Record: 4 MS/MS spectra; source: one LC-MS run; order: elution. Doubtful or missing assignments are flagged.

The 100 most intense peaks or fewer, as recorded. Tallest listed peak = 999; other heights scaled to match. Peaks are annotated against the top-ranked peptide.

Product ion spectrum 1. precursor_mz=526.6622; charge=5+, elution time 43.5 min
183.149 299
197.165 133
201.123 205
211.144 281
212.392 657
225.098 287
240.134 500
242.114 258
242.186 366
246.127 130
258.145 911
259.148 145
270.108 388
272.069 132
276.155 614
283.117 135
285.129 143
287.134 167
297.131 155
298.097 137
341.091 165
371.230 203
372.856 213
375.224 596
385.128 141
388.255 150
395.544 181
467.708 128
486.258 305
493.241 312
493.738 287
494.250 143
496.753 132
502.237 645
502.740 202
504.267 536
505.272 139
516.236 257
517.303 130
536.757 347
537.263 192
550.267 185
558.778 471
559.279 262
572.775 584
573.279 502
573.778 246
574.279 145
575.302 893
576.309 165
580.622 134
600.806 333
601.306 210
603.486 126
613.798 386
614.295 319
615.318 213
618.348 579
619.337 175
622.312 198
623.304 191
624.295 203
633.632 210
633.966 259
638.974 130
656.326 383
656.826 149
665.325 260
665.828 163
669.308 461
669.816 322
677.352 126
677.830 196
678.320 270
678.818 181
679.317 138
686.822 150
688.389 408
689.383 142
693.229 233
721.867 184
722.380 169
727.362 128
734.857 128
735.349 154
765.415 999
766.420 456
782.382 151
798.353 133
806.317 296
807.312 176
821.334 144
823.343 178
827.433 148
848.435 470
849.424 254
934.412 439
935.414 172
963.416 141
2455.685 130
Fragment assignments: 258.145 y2-H2O; 575.302 y5; 276.155 y2; 375.224 y3; 572.775 b9²⁺; 504.267 y4; 573.279 b9²⁺ iso1; 934.412 b7; 688.389 y6; 613.798 y10-NH3²⁺; 242.186 b2; 536.757 y9²⁺; 614.295 y10-NH3²⁺ iso1; 493.241 y8²⁺; 486.258 y4-H2O; 806.317 b6; 493.738 y8²⁺ iso1; 678.320 y11-NH3²⁺; 516.236 b8²⁺; 573.778 b9²⁺ iso2; 371.230 b3; 622.312 y10²⁺; 677.830 y11-H2O²⁺; 537.263 y9²⁺ iso1; 678.818 y11-NH3²⁺ iso1; 935.414 b7 iso1; 576.309 y5 iso1; 686.822 y11²⁺; 574.279 b9²⁺ iso3; 259.148 y2-H2O iso1; 385.128 int SHC(+57.02); 505.272 y4 iso1; 679.317 y11-NH3²⁺ iso2; 734.857 y12-NH3²⁺; 467.708 b7²⁺
Suggested sequence: LKEC(+57.02)C(+57.02)DKPLLEK(+43.01)SHC(+57.02)IAEVEK
Assignment confidence: highly likely
Also possible: none in contention
Modifications: carbamidomethylation on C4, carbamidomethylation on C5, carbamylation on K12 and carbamidomethylation on C15 | Matched intensity: 42% | Order taken from the database: L1-K2, C4-D6, H14-C15, E20-K21

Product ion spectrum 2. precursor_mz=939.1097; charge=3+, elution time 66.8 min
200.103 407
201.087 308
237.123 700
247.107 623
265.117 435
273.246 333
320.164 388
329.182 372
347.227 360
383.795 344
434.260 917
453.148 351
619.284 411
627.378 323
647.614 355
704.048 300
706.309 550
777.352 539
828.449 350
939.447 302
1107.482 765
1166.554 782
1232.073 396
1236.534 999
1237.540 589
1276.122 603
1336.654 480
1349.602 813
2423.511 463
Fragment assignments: 434.260 y4; 1166.554 y10; 237.123 a2; 247.107 b2-H2O; 1336.654 y11; 265.117 b2; 347.227 y3
Suggested sequence: YTAQVDAEEKEDVK(+42.01)SC(+57.02)AEWVSLSK via the M+1 peak
Assignment confidence: about even
Also possible: none in contention

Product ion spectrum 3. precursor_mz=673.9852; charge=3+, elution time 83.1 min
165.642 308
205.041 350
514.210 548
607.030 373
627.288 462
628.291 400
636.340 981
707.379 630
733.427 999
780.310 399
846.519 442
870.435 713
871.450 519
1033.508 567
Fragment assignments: 636.340 y5; 870.435 y7; 707.379 y6; 1033.508 y8; 514.210 b5; 627.288 b6
Suggested sequence: C(+57.02)PGAQLC(+57.02)TVYYASLNFR
Assignment confidence: highly likely
Also possible: none in contention
Modifications: carbamidomethylation on C1 and carbamidomethylation on C7 | Matched intensity: 51% | Order taken from the database: C1-Q5, C7-V9, S13-R17

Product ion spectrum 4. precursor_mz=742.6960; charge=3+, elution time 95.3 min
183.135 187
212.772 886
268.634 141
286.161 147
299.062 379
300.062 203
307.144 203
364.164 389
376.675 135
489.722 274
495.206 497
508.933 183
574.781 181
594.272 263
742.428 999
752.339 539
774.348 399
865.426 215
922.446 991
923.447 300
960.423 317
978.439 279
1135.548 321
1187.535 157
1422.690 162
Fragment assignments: 922.446 y9; 752.339 y7; 495.206 y4; 774.348 b8; 364.164 y3; 1135.548 y12; 960.423 b10-H2O; 923.447 y9 iso1; 978.439 b10; 594.272 y5; 865.426 y8; 307.144 y2; 1187.535 b13-H2O; 376.675 y7²⁺
Suggested sequence: TPGSTC(+57.02)AVFGLGGVGLSAVMGC(+57.02)K
Assignment confidence: highly likely
Also possible: none in contention
Modifications: carbamidomethylation on C6 and carbamidomethylation on C22 | Matched intensity: 57% | Order taken from the database: T1-V8, F9-G10, G12-V14, S17-A18, C22-K23

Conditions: The sample is from Homo sapiens. Sample details: strain: SGBS; material: differentiating adipocytes (cells); treatment: adipogenic differentiation; extract: acetyl-lysine immunoaffinity enriched peptides. Protease: trypsin. Analysis was carried out on Q Exactive HF.